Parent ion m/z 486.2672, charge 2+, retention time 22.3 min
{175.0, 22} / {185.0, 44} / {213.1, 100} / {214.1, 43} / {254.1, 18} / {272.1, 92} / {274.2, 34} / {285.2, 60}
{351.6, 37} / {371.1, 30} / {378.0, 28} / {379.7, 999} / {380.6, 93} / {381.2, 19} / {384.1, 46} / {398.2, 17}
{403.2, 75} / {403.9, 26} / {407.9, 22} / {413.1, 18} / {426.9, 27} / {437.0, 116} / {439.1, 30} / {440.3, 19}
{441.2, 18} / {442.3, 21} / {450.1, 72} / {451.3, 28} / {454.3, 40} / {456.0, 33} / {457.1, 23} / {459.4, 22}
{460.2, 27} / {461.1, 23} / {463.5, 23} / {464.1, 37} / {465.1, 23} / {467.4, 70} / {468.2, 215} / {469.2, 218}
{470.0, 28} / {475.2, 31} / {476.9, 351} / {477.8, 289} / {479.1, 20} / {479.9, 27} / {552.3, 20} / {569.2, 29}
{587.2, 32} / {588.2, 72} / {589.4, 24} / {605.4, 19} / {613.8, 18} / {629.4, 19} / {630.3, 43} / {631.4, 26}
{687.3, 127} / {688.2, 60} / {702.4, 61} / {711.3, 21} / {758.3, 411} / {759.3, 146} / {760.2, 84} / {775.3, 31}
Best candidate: VNQNIEVR [90%]
Precursor error: +0.3 ppm
Explained intensity: 46%
Bond coverage: 6 of 7
Neutral mass: 970.520 Da
Order not shown by the fragments: N4-I5
Assigned peaks: 175.0 = y1+ +R; 274.2 = y2+ +V; 403.2 = y3+ +E; 630.3 = y5+ +NI; 758.3 = y6+ +Q; 379.7 = y6++; 437.0 = y7++ +N; 569.2 = b5+; 439.1 = b4-NH3+; 552.3 = b5-NH3+; 476.9 = precursor-H2O++; 759.3 = y6+ isotope

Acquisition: The proteins underwent trypsin digestion. How were the ions fragmented? By CID. Fragment tolerance: 0.5 m/z.